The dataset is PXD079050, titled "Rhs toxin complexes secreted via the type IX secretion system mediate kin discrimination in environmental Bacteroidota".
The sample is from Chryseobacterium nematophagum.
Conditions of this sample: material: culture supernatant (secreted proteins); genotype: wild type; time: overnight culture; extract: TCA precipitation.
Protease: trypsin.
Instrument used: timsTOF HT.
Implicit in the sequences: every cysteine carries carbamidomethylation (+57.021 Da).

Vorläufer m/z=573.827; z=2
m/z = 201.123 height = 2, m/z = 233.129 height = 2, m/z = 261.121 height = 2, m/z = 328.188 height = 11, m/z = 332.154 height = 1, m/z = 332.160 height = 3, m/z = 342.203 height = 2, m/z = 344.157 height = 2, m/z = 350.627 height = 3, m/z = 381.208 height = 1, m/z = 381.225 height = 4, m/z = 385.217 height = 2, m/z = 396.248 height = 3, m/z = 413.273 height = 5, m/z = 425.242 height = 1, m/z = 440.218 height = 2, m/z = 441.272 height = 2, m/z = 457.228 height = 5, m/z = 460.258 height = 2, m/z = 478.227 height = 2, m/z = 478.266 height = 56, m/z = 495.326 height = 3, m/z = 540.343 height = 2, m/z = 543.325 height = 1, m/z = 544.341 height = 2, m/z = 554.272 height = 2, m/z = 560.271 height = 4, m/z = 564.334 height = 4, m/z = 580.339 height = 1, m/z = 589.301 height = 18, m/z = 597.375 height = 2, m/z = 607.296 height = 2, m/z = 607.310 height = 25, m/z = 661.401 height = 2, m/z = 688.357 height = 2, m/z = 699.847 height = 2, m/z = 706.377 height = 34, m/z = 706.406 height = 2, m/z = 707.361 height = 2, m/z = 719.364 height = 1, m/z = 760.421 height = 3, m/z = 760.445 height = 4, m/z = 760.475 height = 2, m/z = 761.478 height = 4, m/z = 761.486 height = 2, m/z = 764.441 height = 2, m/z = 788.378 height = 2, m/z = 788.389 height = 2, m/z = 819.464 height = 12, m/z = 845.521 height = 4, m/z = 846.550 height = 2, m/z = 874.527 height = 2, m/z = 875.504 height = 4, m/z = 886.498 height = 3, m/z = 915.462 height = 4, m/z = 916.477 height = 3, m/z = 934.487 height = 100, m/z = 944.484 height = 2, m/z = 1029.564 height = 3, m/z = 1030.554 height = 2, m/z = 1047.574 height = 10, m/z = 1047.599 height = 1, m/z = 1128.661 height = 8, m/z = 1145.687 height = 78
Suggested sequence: VIDLVEPYAK, confident
Intensity explained: 60%
Protein match: ATP synthase subunit beta (atpD, A0A3M7TGU0)
Residues: 138-147
Protein's organism: Chryseobacterium nematophagum
Precursor neutral mass: 1145.639 Da
Fragment matches:
- y2-17, 201.123
- b3, 328.188
- int PYA, 332.160
- int IDL, 342.203
- y3, 381.208
- b4, 441.272
- int DLVE, 457.228
- y4-18, 460.258
- y4, 478.266
- b5, 540.343
- y5-18, 589.301
- y5, 607.310
- y6, 706.377
- y7, 819.464
- y8-18, 916.477
- y8, 934.487
- y9-18, 1029.564
- y9-17, 1030.554
- y9, 1047.574